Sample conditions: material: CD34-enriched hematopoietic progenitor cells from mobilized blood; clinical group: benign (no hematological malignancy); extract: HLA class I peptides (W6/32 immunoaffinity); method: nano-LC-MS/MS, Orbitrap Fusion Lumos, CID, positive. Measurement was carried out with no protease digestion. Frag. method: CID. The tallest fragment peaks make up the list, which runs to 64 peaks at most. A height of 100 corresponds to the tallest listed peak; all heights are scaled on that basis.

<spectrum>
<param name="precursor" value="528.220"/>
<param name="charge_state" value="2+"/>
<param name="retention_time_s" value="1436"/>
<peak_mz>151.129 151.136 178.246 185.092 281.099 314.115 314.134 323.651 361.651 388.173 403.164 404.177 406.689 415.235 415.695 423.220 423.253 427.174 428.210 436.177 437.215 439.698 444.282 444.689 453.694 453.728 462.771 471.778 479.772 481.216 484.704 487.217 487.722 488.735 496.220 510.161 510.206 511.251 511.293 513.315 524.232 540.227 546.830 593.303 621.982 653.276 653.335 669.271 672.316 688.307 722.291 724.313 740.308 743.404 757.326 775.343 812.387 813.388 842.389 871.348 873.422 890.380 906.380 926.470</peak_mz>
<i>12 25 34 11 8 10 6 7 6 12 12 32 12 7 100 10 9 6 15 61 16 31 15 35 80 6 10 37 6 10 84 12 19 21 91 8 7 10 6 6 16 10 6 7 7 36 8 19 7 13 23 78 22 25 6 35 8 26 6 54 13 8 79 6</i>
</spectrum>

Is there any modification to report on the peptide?
Yes. Reportable: oxidation on M3.

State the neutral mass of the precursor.
M = (m/z − 1.00728) × 2 = 1054.425 Da.

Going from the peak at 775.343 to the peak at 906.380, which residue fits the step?
The separation is 131.037, consistent with methionine (M) at residue mass 131.040.

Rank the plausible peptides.
SPM(ox)AERSMM (confidence 99%)

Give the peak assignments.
{"281.099": "y2 +MM", "524.232": "y4 +RS", "653.276": "y5 +E", "724.313": "y6 +A", "871.348": "y7 +M(ox)", "436.177": "y7++", "484.704": "y8++ +P", "185.092": "b2 +SP", "403.164": "b4 +M(ox)A", "688.307": "b6 +ER", "775.343": "b7 +S", "388.173": "b7++", "906.380": "b8 +M", "453.694": "b8++", "404.177": "y7-CH4SO++", "427.174": "y7-H2O++", "314.115": "b3-H2O", "757.326": "b7-H2O", "444.689": "b8-H2O++", "496.220": "prec-CH4SO++"}

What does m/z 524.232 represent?
mz=524.232; ion=y4; description=the last 4 residues (RSMM), charge 1+